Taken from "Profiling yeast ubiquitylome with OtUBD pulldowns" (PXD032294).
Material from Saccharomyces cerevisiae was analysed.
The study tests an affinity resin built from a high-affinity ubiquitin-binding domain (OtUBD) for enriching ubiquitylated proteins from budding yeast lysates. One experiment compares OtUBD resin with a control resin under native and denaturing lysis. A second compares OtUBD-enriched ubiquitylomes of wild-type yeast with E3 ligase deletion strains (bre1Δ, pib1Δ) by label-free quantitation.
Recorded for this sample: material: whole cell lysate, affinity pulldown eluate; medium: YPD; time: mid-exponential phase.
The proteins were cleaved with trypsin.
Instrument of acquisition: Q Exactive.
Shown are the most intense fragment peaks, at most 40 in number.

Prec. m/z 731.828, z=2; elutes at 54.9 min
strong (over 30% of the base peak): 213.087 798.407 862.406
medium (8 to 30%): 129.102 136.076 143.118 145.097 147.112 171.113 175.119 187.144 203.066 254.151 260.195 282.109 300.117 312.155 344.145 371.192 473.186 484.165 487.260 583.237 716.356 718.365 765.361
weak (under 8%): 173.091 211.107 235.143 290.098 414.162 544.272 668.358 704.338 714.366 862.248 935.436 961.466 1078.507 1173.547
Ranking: {"SDSPDVPSM(ox)DQIR": "firm, 99%"}
Modified residues: oxidation on M9
Molecular formula: C58H95N17O25S
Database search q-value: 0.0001
Species: Saccharomyces cerevisiae
Neutral mass: 1461.641 Da
Stretches of unproven order: S1-D2, P4-D5, S8-I12
Peak labels:
- y1, 175.119
- y6, 765.361
- y7, 862.406
- y8, 961.466
- y10, 1173.547
- b2, 203.066
- b3, 290.098
- y7-CH4SO, 798.407
- b5-H2O, 484.165
- b6-H2O, 583.237
- int DSP-H2O, 282.109
- int DSP, 300.117
- int PDV, 312.155